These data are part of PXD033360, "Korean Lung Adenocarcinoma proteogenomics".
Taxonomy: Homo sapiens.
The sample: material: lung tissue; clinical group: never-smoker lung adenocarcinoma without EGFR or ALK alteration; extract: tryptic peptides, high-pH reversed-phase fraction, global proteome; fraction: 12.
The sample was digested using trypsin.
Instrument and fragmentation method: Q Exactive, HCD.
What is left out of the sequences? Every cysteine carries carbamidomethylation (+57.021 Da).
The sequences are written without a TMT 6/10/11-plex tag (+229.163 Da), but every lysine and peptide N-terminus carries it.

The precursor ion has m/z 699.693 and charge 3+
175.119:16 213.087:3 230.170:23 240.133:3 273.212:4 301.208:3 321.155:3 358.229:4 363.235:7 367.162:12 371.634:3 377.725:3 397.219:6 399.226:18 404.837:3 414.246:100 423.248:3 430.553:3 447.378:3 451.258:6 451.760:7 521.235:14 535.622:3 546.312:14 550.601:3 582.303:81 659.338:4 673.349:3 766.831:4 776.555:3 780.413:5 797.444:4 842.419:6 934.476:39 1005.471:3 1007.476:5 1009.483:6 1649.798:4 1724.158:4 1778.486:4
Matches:
1) AGPARDPGPDPGPGPDPAAR 90%
Modified residues: only the fixed ones | Elemental formula: C87[13C]4H142N27[15N]O29 | Calculated mass: 2096.0602 Da | Explained intensity: 77% | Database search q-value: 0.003 | Protein: E3 ubiquitin-protein ligase TRIM65 (TRIM65, Q6PJ69) | Position in protein: 75-94 | Measured neutral mass: 2096.057 Da | Order not fixed by the main ion series: P3-D6, P7-D10, P11-G12, P13-D16, P17-A19
Fragment annotation: y1 (175.12) | internal-DP (213.09) | intact tag (230.17) | internal-PAA (240.13) | a1 (273.21) | b1 (301.21) | b2 (358.23) | internal-DPGP (367.16) | y4-NH3 (397.22) | b6 2+ (399.23) | y4 (414.25) | internal-PGPDPG (521.24) | b10 2+ (582.30) | b12 2+ (659.34) | b6 (797.44) | b16 2+ (842.42) | y10 (934.48)